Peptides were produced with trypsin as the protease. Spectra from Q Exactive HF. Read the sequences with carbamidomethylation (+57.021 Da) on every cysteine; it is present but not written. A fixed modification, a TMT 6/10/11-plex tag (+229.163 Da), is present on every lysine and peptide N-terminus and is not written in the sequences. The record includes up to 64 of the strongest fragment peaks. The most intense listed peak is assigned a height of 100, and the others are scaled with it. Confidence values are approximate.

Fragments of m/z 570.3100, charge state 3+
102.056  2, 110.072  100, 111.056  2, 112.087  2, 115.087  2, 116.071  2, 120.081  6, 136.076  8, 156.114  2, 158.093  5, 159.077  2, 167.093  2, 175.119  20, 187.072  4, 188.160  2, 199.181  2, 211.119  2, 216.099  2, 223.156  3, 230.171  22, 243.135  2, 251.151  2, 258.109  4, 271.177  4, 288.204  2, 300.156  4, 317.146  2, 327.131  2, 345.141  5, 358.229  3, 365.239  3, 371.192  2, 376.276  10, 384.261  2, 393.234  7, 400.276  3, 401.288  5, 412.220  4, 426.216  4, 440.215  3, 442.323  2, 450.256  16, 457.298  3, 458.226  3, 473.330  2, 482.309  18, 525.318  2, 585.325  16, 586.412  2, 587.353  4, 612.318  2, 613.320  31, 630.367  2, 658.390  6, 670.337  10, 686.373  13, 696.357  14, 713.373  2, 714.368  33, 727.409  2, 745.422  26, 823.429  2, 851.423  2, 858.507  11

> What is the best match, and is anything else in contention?
YGYTHLSAGELLR [probable]

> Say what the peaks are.
| m/z | ion |
|---|---|
| 102.056 | Imm-E |
| 110.072 | Imm-H |
| 112.087 | Imm-R-NH3 |
| 136.076 | Imm-Y |
| 158.093 | y1-NH3+ |
| 159.077 | int(SA) |
| 175.119 | y1+ |
| 187.072 | int(GE) |
| 216.099 | int(SAG) |
| 223.156 | int(HL-CO) |
| 230.171 | cleaved tag |
| 243.135 | int(EL) |
| 251.151 | int(HL) |
| 258.109 | int(AGE) |
| 271.177 | y2-NH3+ |
| 288.204 | y2+ |
| 300.156 | int(GEL) |
| 345.141 | int(SAGE) |
| 365.239 | a1+ |
| 371.192 | int(AGEL) |
| 384.261 | y3-NH3+ |
| 393.234 | b1+ |
| 401.288 | y3+ |
| 426.216 | b5++ |
| 450.256 | b2+ |
| 585.325 | a3+ |
| 587.353 | y5+ |
| 613.320 | b3+ |
| 658.390 | y6+ |
| 686.373 | a4+ |
| 696.357 | b4-H2O+ |
| 714.368 | b4+ |
| 727.409 | y7-H2O+ |
| 745.422 | y7+ |
| 823.429 | a5+ |
| 851.423 | b5+ |
| 858.507 | y8+ |

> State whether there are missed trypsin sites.
None were missed.

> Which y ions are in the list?
y1, y2, y3, y5, y6, y7 and y8.